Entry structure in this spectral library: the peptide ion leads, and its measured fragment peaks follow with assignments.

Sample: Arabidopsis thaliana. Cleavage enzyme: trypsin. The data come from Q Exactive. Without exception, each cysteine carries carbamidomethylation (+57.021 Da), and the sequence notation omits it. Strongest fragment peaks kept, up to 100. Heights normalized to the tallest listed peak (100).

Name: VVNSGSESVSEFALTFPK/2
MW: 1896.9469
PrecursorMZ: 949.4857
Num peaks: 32
301.133 4
313.195 11 b3
391.242 22 y3
457.167 5
492.286 22 y4
526.269 4 b6-H2O
544.226 5
605.368 14 y5
626.248 5
643.272 8
649.334 4
656.292 4 b7-NH3
661.290 4
676.403 14 y6
707.302 3
725.324 4
743.321 4 b8-NH3
760.358 4 b8
778.385 4
784.386 4 y15-H2O++
817.395 4
823.476 18 y7
841.408 9 b9-H2O
952.525 16 y8
1039.551 100 y9
1138.621 35 y10
1225.646 71 y11
1354.703 56 y12
1441.733 41 y13
1498.750 66 y14
1585.765 83 y15
1699.834 49 y16
Assignment confidence: 99%

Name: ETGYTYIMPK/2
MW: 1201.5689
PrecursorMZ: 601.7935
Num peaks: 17
375.216 72
488.288 19 y4
516.206 39
534.221 21 b5-H2O
570.304 10
618.179 15
651.362 47 y5
679.272 16
752.406 100 y6
820.234 58
822.238 25
887.480 41
904.451 17
915.467 26 y7
933.321 87
972.485 67 y8
1032.385 37
Assignment confidence: 99%